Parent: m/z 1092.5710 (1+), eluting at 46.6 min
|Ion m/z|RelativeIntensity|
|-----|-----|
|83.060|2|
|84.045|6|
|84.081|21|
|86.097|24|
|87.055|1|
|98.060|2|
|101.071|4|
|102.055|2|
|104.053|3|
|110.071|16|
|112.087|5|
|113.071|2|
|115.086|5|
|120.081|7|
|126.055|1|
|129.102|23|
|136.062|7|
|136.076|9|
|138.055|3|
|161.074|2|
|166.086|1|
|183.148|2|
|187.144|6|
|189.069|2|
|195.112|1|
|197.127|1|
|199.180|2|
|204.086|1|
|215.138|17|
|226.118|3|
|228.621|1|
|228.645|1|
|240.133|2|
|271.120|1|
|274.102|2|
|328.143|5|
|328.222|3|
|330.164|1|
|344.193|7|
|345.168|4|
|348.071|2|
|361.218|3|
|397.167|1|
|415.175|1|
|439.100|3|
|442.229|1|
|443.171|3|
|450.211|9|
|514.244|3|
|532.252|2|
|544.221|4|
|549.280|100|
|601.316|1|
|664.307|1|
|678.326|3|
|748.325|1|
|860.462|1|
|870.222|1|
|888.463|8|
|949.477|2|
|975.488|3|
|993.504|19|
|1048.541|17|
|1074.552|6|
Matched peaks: 361.22: y3; 549.28: y5; 664.31: y6; 215.14: b2; 328.22: b3; 601.32: b6; 888.46: b8; 975.49: b9; 532.25: y5-NH3; 748.33: y7-NH3; 187.14: a2; 860.46: a8; 1074.55: parent-H2O; 161.07: internal GM-CO; 189.07: internal GM; 274.10: internal TDG; 330.16: internal ITD; 345.17: internal GMR; 86.10: immonium L/I; 104.05: immonium M; 112.09: immonium R-NH3
Leading candidate: TLITDGMRSV
Confidence in the match: 0.99
Molecular formula: C45H81N13O16S; Matched intensity: 49%; Taxon: Homo sapiens; Stretches of unproven order: T1-L2

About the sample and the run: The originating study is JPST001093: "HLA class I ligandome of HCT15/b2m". Sample organism: Homo sapiens. Immunopeptidomics study profiling the HLA class I ligandome (peptides presented by HLA class I) of the colorectal cancer cell line HCT15 carrying beta-2-microglobulin (HCT15/b2m). HLA class I complexes were immunoprecipitated with the W6/32 antibody and the eluted peptides analysed by LC-MS/MS; a single run is deposited. Enzyme field: none; sample not digested. Spectra were acquired on Q Exactive.